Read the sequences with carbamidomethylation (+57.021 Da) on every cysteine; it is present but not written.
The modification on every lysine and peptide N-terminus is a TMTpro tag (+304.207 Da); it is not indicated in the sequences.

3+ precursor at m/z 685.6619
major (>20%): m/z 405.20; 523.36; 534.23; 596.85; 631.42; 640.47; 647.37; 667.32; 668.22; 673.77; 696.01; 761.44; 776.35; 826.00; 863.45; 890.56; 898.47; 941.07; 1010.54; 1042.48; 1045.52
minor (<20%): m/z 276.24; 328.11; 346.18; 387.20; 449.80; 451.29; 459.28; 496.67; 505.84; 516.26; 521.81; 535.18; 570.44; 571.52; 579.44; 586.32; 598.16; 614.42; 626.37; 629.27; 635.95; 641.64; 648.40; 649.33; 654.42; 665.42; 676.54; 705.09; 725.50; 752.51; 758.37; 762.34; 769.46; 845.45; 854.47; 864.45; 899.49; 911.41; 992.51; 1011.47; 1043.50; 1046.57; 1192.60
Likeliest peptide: AFMDEFFSEIEETR
Assignment confidence: very strong, 99%
PTMs: only the fixed ones
Precursor error: +0.5 ppm
Source protein: Syntaxin-3 (STX3, Q13277)
Position in protein: 30-43
Organism: Homo sapiens
Peptide ends: one end was not made by the enzyme
Stretches of unproven order: A1-F2
Peak annotations:
276.24  y2 +TR
405.20  y3 +E
534.23  y4 +E
647.37  y5 +I
776.35  y6 +E
863.45  y7 +S
1010.54  y8 +F
505.84  y8 2+
579.44  y9 2+ +F
523.36  b2 +AF
654.42  b3 +M
769.46  b4 +D
898.47  b5 +E
449.80  b5 2+
1045.52  b6 +F
1192.60  b7 +F
596.85  b7 2+
640.47  b8 2+ +S
705.09  b9 2+ +E
761.44  b10 2+ +I
826.00  b11 2+ +E
890.56  b12 2+ +E
941.07  b13 2+ +T
387.20  y3-H2O
516.26  y4-H2O
629.27  y5-H2O
845.45  y7-H2O
992.51  y8-H2O
570.44  y9-H2O 2+
631.42  b8-H2O 2+
696.01  b9-H2O 2+
752.51  b10-H2O 2+
626.37  a3
535.18  y4 iso1
648.40  y5 iso1
864.45  y7 iso1
899.49  b5 iso1
1011.47  y8 iso1
1046.57  b6 iso1

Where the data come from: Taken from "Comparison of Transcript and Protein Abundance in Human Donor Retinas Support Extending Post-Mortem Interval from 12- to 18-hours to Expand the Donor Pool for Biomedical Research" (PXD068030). Taxon: Homo sapiens. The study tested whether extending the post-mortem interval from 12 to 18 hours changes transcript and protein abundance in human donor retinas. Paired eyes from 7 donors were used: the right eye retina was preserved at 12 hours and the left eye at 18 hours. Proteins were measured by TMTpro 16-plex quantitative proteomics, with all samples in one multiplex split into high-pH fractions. Conditions of this sample: material: retina (macular punch inferior to fovea); mixed in multiplex: post-mortem interval 12 h and 18 h, 7 donors; fraction: high pH fraction 23% acetonitrile. Protease used: trypsin. Instrument: Orbitrap Eclipse, CID. The fragment scans are low resolution (about ±0.5 m/z).